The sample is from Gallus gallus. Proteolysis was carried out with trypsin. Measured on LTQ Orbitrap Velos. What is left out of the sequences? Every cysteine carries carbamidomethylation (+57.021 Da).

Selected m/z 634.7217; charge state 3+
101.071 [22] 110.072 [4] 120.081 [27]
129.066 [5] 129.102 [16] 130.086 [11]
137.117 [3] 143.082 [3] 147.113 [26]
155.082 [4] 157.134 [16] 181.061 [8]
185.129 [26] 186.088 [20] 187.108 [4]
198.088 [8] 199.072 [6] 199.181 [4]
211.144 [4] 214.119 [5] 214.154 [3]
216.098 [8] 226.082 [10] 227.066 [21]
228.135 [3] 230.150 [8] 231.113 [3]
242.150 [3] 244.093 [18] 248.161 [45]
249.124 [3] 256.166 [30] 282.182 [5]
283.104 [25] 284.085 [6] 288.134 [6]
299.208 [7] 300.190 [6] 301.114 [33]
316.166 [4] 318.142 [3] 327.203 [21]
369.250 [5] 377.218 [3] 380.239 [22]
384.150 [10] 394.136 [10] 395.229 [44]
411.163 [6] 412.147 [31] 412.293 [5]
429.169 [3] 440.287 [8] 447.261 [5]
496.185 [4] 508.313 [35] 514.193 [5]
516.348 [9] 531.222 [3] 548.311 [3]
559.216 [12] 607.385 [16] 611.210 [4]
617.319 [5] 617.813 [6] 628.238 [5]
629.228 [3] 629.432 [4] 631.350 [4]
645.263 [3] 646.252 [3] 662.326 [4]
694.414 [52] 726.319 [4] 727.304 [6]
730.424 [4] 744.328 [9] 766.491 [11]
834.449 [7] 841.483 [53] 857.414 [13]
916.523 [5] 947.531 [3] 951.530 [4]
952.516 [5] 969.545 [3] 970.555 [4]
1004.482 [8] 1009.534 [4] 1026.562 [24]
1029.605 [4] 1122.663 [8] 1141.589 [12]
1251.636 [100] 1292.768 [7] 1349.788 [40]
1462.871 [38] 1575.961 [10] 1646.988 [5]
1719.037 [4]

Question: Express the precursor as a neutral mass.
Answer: 1901.143 Da, obtained as 3 × (m/z − 1.00728).

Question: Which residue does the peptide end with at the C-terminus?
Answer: The residue is lysine (K).

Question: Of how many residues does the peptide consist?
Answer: Number of residues: 19.

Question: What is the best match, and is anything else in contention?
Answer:
* LAAAILGGIDQIHIK(+8.01)PGAK(+8.01), very high

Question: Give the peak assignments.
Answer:
380.239,y_4+
516.348,y_5+
629.432,y_6+
766.491,y_7+
1122.663,y_10+
1292.768,y_12+
1349.788,y_13+
1462.871,y_14+
1575.961,y_15+
1646.988,y_16+
185.129,b_2+
256.166,b_3+
327.203,b_4+
440.287,b_5+
137.117,y_1-H2O+
157.134,a_2+
299.208,a_4+
412.293,a_5+
214.119,int AAA
228.135,int LGG
369.250,int AAIL
101.071,immonium Q
110.072,immonium H

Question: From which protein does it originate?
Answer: rRNA 2'-O-methyltransferase fibrillarin (A0A8V0X950), residues 34 to 52; number of other genes with the same peptide: 2.

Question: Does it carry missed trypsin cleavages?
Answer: No site was missed.

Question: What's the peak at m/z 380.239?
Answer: The annotation at m/z 380.239 is y_4+, which stands for the last 4 residues (PGAK), charge 1+.